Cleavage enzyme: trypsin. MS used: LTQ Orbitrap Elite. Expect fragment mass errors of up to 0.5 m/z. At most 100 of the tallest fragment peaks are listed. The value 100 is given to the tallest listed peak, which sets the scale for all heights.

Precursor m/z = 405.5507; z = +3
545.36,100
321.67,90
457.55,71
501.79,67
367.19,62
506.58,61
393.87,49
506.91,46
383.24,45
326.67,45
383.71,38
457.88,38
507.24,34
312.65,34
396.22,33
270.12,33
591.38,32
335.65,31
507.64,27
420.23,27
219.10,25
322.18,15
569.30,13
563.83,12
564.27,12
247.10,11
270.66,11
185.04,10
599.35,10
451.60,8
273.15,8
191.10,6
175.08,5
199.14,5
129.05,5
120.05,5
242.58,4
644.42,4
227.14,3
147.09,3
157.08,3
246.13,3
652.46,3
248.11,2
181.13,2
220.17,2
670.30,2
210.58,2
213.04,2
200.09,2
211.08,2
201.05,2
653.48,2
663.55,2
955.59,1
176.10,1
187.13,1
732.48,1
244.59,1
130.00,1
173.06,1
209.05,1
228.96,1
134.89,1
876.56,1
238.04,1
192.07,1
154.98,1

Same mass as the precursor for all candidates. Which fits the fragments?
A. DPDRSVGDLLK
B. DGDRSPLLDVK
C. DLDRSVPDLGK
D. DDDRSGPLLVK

A

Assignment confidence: 99%
Explained peaks:
- y1-H2O, 129.05
- y1, 147.09
- a2, 185.04
- b4 2+, 242.58
- y5 2+, 273.15
- b6-H2O 2+, 326.67
- b6 2+, 335.65
- y10 3+, 367.19
- y9 2+, 501.79
- y5, 545.36
- y6, 644.42